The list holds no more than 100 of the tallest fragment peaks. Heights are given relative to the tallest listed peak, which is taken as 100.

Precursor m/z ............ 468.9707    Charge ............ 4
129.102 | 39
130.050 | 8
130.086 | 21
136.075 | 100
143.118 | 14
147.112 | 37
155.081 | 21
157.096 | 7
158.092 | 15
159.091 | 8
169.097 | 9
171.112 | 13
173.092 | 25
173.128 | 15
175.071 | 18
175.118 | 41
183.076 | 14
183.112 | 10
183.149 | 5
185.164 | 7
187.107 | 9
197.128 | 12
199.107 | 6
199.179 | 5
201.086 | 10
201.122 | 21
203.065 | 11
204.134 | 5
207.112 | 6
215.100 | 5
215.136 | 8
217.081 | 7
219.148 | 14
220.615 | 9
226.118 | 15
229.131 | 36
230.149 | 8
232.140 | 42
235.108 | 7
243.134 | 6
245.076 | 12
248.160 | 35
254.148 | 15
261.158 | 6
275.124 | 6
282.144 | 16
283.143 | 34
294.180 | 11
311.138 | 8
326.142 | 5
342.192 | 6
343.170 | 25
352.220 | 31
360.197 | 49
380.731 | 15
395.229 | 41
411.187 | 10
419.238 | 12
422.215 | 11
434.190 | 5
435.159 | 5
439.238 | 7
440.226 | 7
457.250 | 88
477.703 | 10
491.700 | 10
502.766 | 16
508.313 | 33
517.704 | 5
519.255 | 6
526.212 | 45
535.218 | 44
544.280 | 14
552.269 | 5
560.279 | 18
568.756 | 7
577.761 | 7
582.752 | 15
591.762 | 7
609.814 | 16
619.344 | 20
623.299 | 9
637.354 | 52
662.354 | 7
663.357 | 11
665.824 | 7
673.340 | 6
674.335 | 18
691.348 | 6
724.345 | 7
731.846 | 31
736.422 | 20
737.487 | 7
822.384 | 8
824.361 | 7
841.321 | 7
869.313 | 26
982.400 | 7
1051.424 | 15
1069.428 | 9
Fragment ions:
- y1 +R, 175.118
- y2 +G, 232.140
- y3 +Q, 360.197
- y4 +P, 457.250
- y4^2, 229.131
- y5 +S, 544.280
- y6 +F, 691.348
- b2 +DS, 203.065
- b7, 869.313
- b7^2, 435.159
- b8 +I, 982.400
- b8^2, 491.700
- b9 +S, 1069.428
- b9^2, 535.218
- b10^2 +I, 591.762
- y1-NH3, 158.092
- y3-NH3, 343.170
- y4-H2O, 439.238
- y4-NH3, 440.226
- y4-NH3^2, 220.615
- y6-H2O, 673.340
- b9-H2O, 1051.424
- b9-H2O^2, 526.212
- b10-H2O^2, 582.752
- a2, 175.071
- a7, 841.321
- internal IS-CO, 173.128
- internal IS-H2O, 183.112
- internal IS, 201.122
- internal FS-CO, 207.112
- internal PQ, 226.118
- internal FS, 235.108
- internal IF, 261.158
- internal HH, 275.124
- imm Y, 136.075
Likeliest peptide: DSNYDHHISIFSPQGR
Assignment confidence: high, 99%
Other candidates: -
Mods: none | Formula: C81H117N25O27 | Calculated mass: 1871.8551 Da | Error: -0.7 ppm | Explained intensity: 45% | Protein match: Proteasome alpha 1 subunit (PHATRDRAFT_53939, B7FRJ8) | Measured neutral mass: 1871.854 Da
Apparently also in the isolation window: EAVEIFTK, charge 2, m/z 468.76; its peaks: y1 147.112, b2 201.086, y2 248.160, y3 395.229, y4 508.313, y5 637.354, y6 736.422

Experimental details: The sample originates from Phaeodactylum tricornutum. Recorded for this sample: material: cells. Proteins were proteolysed with trypsin. Mass spectrometer used: Q Exactive Plus.